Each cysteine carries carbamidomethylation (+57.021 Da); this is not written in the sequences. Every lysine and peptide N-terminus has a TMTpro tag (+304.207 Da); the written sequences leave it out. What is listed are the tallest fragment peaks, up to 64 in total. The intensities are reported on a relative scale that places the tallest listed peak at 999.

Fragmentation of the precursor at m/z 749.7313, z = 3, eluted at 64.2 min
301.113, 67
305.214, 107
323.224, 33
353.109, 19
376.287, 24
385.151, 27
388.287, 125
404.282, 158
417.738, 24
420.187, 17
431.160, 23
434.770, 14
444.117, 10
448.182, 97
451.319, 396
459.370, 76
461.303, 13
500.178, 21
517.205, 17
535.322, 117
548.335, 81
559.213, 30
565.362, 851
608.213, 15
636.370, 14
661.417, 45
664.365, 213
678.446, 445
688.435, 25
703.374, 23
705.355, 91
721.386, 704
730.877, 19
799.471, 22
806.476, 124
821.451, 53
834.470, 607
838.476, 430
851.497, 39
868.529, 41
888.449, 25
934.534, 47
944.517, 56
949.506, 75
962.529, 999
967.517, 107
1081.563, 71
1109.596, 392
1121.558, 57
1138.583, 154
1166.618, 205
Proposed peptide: VMEGLQFGNECLNK - 0.99
Calculated mass: 2246.1685 Da | Mass error: +1.6 ppm | Share of listed intensity explained: 90% | Cleavages seen: 13 of 13 | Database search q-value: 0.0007 | Protein match: Charged multivesicular body protein 6 (CHMP6, Q96FZ7) | Position in protein: 100-113 | Species: Homo sapiens | Neutral mass: 2246.172 Da
Ion assignments:
301.113, 67 (int GNE)
305.214, 107 (tag ion)
323.224, 33 (none)
353.109, 19 (none)
376.287, 24 (a1)
385.151, 27 (none)
388.287, 125 (none)
404.282, 158 (b1)
417.738, 24 (none)
420.187, 17 (none)
431.160, 23 (none)
434.770, 14 (none)
444.117, 10 (none)
448.182, 97 (int FGNE)
451.319, 396 (y1)
459.370, 76 (none)
461.303, 13 (none)
500.178, 21 (none)
517.205, 17 (int NECL)
535.322, 117 (b2)
548.335, 81 (y2-NH3)
559.213, 30 (none)
565.362, 851 (y2)
608.213, 15 (none)
636.370, 14 (a3)
661.417, 45 (y3-NH3)
664.365, 213 (b3)
678.446, 445 (y3)
688.435, 25 (none)
703.374, 23 (b4-H2O)
705.355, 91 (none)
721.386, 704 (b4)
730.877, 19 (none)
799.471, 22 (none)
806.476, 124 (a5)
821.451, 53 (y4-NH3)
834.470, 607 (b5)
838.476, 430 (y4)
851.497, 39 (none)
868.529, 41 (none)
888.449, 25 (none)
934.534, 47 (a6)
944.517, 56 (b6-H2O)
949.506, 75 (y5-H2O)
962.529, 999 (b6)
967.517, 107 (y5)
1081.563, 71 (y6)
1109.596, 392 (b7)
1121.558, 57 (y7-NH3)
1138.583, 154 (y7)
1166.618, 205 (b8)

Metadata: Organism of origin: Homo sapiens. Sample details: run type: fraction series; extract: whole proteome (no phospho-enrichment); tmt channels: vehicle (DMSO) or ALK inhibitor (AL1), monoculture or coculture with fibroblasts, 4 replicates each; fraction: 17. The proteins underwent trypsin digestion. Measured on Q Exactive.